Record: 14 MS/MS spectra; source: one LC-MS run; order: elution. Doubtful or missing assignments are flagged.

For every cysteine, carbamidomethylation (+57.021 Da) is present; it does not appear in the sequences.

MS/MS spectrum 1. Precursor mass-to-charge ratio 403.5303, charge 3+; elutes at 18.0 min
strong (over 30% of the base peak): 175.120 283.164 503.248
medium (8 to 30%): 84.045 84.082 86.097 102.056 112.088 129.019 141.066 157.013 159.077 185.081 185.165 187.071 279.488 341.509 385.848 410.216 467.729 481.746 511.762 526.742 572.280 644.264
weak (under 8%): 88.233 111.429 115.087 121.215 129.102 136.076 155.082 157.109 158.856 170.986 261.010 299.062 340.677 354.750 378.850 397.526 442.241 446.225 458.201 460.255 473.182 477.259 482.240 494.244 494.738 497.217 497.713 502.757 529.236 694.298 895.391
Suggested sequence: GEADRDAYRR, fairly confident, 90%
PTMs: none | Formula: C48H77N19O18 | Monoisotopic mass: 1207.5694 Da | Mass error: -0.3 ppm | Intensity explained: 56%
Peaks accounted for:
283.164: y4^2
503.248: y8-NH3^2
175.120: y1
159.077: a2
644.264: b6
467.729: y7-NH3^2
187.071: b2
112.088: imm. R-NH3
410.216: y6-NH3^2
102.056: imm. E
341.509: y8^3
84.045: imm. E-H2O
511.762: y8^2
340.677: y5^2
477.259: y3-NH3
458.201: int. ADRD
529.236: b5
136.076: imm. Y
502.757: y8-H2O^2
397.526: parent-H2O^3
157.109: y1-H2O

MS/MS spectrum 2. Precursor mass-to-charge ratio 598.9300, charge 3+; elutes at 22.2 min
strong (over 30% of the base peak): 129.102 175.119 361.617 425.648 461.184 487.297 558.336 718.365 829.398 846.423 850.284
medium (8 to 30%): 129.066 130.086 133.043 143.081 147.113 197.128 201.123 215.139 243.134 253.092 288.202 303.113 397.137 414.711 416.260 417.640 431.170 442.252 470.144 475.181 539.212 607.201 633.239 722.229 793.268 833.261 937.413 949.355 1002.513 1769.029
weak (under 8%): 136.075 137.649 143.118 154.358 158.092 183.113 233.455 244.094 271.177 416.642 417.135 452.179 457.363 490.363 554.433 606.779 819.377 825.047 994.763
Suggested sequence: CGHDHDAGVQCAAQIR, confident, 99%
PTMs: only the fixed ones | Formula: C70H111N27O25S2 | Monoisotopic mass: 1793.7686 Da | Mass error: -0.2 ppm | Intensity explained: 70%
Peaks accounted for:
718.365: y6
846.423: y7
558.336: y5
850.284: b8
487.297: y4
425.648: b8^2
829.398: y7-NH3
361.617: b6^2
175.119: y1
949.355: b9
793.268: b7
397.137: b7^2
475.181: b9^2
416.260: y3
133.043: a1
1002.513: y9
722.229: b6
607.201: b5
470.144: b4
129.066: int. AG
143.081: int. AA
288.202: y2
253.092: int. HD
431.170: int. QCAA
539.212: b10^2
303.113: int. CAA
416.642: b8-H2O^2
271.177: y2-NH3
244.094: int. DAG
158.092: y1-NH3

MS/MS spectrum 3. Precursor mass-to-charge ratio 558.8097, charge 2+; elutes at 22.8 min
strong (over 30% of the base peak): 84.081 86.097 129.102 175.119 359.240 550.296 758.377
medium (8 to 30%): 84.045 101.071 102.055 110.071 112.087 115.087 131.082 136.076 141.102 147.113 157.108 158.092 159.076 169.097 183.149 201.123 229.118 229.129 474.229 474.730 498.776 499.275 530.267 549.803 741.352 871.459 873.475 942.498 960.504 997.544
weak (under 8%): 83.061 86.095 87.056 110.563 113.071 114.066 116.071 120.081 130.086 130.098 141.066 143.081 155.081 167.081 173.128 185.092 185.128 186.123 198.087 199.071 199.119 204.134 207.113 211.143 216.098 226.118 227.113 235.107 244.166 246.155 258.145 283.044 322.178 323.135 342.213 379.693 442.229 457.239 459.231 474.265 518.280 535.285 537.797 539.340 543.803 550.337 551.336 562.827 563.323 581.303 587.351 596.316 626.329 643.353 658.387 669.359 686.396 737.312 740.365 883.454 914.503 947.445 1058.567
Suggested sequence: RSSQALDIAR, confident, 99%
PTMs: none | Formula: C45H81N17O16 | Monoisotopic mass: 1115.6047 Da | Mass error: +0.1 ppm | Intensity explained: 59%
Peaks accounted for:
359.240: y3
758.377: b7
550.296: parent-NH3^2
175.119: y1
86.097: imm. L/I
549.803: parent-H2O^2
741.352: b7-NH3
201.123: int. LD-CO
229.129: y2-NH3
158.092: y1-NH3
960.504: y9
112.087: imm. R-NH3
157.108: y1-H2O
942.498: b9
530.267: b5
84.045: imm. Q-NH3
101.071: imm. Q
229.118: int. LD
871.459: b8
873.475: y8
643.353: b6
914.503: a9
459.231: b4
658.387: y6
587.351: y5
227.113: b2-NH3
185.128: int. AL
474.265: y4
379.693: b7^2
246.155: y2
198.087: int. SQ-H2O
740.365: b7-H2O
216.098: int. SQ
626.329: b6-NH3
322.178: b6^2
457.239: y4-NH3
342.213: y3-NH3

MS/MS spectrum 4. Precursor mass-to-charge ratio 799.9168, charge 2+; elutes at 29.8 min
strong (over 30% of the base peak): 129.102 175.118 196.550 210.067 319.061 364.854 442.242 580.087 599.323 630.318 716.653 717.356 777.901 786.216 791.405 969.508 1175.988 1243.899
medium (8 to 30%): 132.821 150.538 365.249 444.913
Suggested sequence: TRTGVDLQEAAPQGR, tentative, 60%
Peaks accounted for:
969.508: y9
630.318: b6
791.405: parent-NH3^2
175.118: y1
599.323: y6

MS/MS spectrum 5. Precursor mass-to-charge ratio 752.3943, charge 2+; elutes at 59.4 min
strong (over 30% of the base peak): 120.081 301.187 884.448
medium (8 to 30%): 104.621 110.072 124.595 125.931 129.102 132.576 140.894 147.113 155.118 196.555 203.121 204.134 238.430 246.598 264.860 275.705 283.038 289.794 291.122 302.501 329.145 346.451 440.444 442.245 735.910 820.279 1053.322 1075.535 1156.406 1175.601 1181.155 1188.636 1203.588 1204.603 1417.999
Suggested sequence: RLQEEIDATFPGK, fairly confident, 90%
PTMs: none | Formula: C66H106N18O22 | Monoisotopic mass: 1502.7729 Da | Mass error: +0.8 ppm | Intensity explained: 36%
Peaks accounted for:
301.187: y3
884.448: b7
120.081: imm. F
1175.601: a10
1203.588: b10
129.102: y1-H2O
204.134: y2
147.113: y1

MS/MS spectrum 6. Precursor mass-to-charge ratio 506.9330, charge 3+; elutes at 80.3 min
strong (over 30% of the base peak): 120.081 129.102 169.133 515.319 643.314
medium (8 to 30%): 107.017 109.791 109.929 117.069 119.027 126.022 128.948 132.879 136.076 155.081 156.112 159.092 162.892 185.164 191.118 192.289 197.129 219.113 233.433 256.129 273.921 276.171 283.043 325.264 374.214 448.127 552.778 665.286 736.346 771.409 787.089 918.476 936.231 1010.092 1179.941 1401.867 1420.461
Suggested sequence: FAPVWFKPGDAQR, confident, 99%
PTMs: none | Formula: C73H103N19O17 | Monoisotopic mass: 1517.7779 Da | Mass error: -0.5 ppm | Intensity explained: 35%
Peaks accounted for:
643.314: y6
120.081: imm. F
159.092: imm. W
771.409: y7
918.476: y8
374.214: y3
191.118: a2
219.113: b2
552.778: y9^2

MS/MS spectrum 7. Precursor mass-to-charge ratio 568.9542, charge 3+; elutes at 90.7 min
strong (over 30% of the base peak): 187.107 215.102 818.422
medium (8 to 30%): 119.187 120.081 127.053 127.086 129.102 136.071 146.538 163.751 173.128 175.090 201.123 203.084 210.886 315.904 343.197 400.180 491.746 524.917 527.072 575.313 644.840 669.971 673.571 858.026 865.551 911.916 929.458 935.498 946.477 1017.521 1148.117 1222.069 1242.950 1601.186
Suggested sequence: DVAMASLAQAVEDEKK, fairly confident, 90%
PTMs: none | Formula: C71H121N19O27S | Monoisotopic mass: 1703.8400 Da | Mass error: +0.5 ppm | Intensity explained: 44%
Peaks accounted for:
187.107: a2
215.102: b2
818.422: y7
1017.521: y9
929.458: y8-NH3
129.102: y1-H2O
946.477: y8
644.840: y12^2
343.197: int. ASLA

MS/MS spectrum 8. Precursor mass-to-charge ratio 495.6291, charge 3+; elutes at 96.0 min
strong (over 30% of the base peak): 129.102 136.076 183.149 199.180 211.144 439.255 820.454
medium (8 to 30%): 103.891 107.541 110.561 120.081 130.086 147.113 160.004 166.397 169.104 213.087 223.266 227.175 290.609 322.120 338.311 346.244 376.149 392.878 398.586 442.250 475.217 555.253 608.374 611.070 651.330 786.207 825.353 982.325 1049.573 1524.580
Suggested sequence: LLPILDPDYVAKK, fairly confident, 90%
PTMs: none | Formula: C71H117N15O19 | Monoisotopic mass: 1483.8650 Da | Mass error: +0.3 ppm | Intensity explained: 51%
Peaks accounted for:
199.180: a2
136.076: imm. Y
820.454: y7
129.102: y1-H2O
439.255: int. PILD
346.244: y3
227.175: b2
147.113: y1
651.330: int. PILDPD
608.374: y5
130.086: y1-NH3
475.217: int. PDYV
376.149: int. PDY

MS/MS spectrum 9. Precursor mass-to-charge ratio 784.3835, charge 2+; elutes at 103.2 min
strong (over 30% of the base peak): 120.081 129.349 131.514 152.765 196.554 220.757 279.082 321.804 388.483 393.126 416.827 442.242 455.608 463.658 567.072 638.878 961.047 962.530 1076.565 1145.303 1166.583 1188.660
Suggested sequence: MM[+15.9949]NVNPTLVFETR, tentative, 50%; or M[+15.9949]MNVNPTLVFETR, doubtful, 35%
Peaks accounted for (first sequence):
962.530: y8
1076.565: y9
393.126: b3
120.081: imm. F
279.082: b2

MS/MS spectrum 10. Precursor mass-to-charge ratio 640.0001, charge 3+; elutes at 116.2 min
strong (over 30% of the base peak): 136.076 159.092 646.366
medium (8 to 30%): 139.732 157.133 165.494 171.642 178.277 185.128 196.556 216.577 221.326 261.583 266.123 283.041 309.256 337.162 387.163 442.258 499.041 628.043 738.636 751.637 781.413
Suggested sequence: GHAAPVLYAAWAETGYLK, tentative, 60%
Peaks accounted for:
136.076: imm. Y
646.366: b7
159.092: imm. W
337.162: b4
781.413: y7
266.123: b3

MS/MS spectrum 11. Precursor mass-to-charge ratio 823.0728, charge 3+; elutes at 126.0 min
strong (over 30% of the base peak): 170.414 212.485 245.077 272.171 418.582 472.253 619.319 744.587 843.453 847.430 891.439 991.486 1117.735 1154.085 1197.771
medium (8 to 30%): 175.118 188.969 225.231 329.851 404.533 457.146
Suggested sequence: KLSQATVDLFEDEGSDLFAEPR, fairly confident, 90%
PTMs: none | Formula: C108H167N27O39 | Monoisotopic mass: 2466.1914 Da | Mass error: +2.1 ppm | Intensity explained: 52%
Peaks accounted for:
991.486: y9
843.453: b8
619.319: y5
272.171: y2
245.077: int. ED
847.430: y7
472.253: y4
175.118: y1

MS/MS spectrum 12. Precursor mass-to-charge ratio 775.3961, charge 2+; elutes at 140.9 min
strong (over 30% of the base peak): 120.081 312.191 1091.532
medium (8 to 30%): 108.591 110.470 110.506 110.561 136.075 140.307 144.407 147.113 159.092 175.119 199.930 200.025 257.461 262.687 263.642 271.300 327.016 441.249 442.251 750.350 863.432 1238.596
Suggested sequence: TPLFPMLFGGGQER, fairly confident, 90%
PTMs: none | Formula: C71H108N18O19S | Monoisotopic mass: 1548.7759 Da | Mass error: +1.1 ppm | Intensity explained: 56%
Peaks accounted for:
1091.532: y10
312.191: b3
120.081: imm. F
750.350: y7
863.432: y8
175.119: y1
1238.596: y11
441.249: b4-H2O

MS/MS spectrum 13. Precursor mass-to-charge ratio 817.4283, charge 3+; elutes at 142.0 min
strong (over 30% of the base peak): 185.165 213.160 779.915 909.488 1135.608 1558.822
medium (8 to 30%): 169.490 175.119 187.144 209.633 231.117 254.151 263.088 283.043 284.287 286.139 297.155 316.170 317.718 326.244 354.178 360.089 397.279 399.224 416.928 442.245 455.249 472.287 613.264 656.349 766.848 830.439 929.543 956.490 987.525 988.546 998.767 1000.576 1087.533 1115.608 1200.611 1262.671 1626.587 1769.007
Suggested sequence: KLIEDVEEMLNNLPGVTSVHGR, fairly confident, 90%
PTMs: none | Formula: C105H176N30O35S | Monoisotopic mass: 2449.2635 Da | Mass error: -0.2 ppm | Intensity explained: 22%
Peaks accounted for:
909.488: y9
1200.611: b10
956.490: b8
175.119: y1
1087.533: b9
455.249: y9^2
656.349: y6
254.151: int. PGV
Probably co-isolated: LVLAMMMTPAQFDAAELREAIK/3 at m/z 817.09, with b2 213.160, b3 326.244, b4 397.279, y8 929.543, y9 1000.576, y10 1115.608, y11 1262.671, y14 1558.822

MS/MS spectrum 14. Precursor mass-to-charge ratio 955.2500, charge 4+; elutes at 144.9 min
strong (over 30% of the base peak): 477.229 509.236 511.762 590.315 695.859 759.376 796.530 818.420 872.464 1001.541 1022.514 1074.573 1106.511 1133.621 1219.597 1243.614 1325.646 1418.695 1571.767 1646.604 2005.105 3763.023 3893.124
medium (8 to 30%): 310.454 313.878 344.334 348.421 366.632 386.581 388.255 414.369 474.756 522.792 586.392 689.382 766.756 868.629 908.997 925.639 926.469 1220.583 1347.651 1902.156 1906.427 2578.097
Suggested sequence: [-17.0265]-QAPQTIHLPTGDTLDVFDAAERYQQSGVPLVVLAGK, tentative, 60%
Peaks accounted for:
872.464: b8
796.530: y8
1325.646: b13-H2O
759.376: b7
1571.767: b15
1074.573: y20^2
509.236: b5
586.392: y6
388.255: y4

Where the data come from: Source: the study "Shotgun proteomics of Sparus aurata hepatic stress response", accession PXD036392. The sample comes from Sparus aurata. The sample: material: liver; trial: overcrowding; time: 54 days. Peptides were produced with trypsin as the protease. The instrument was Q Exactive.